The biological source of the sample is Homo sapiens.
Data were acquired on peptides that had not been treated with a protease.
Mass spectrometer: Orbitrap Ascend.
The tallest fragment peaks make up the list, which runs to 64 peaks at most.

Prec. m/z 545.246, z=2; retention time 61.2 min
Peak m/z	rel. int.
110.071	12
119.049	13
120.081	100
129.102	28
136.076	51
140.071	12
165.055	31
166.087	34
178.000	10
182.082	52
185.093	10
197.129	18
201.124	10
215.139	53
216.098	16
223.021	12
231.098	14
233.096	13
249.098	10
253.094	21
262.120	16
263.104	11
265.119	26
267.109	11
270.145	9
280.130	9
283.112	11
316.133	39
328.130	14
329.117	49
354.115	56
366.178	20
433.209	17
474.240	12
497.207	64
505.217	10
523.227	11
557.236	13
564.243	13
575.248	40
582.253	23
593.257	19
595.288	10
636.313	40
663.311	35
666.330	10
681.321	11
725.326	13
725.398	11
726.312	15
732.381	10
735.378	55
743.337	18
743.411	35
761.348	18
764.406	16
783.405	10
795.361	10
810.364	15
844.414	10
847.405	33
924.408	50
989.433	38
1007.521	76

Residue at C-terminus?
Phenylalanine [F].

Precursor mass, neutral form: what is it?
Mass (neutral) 1088.477 Da, computed as (m/z − 1.00728) × 2.

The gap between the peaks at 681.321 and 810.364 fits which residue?
The gap equals 129.043 and corresponds to glutamate (E), which has a residue mass of 129.043.

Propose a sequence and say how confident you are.
DHIESVENF
Chance of being right: 99%

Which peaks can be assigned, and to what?
166.09 (y1) | 280.13 (y2) | 253.09 (b2) | 366.18 (b3) | 582.25 (b5) | 681.32 (b6) | 810.36 (b7) | 924.41 (b8) | 262.12 (y2-H2O) | 263.10 (y2-NH3) | 564.24 (b5-H2O) | 663.31 (b6-H2O) | 110.07 (imm(H)) | 120.08 (imm(F))

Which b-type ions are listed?
b2, b3, b5, b6, b7 and b8.

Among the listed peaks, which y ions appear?
y1 and y2.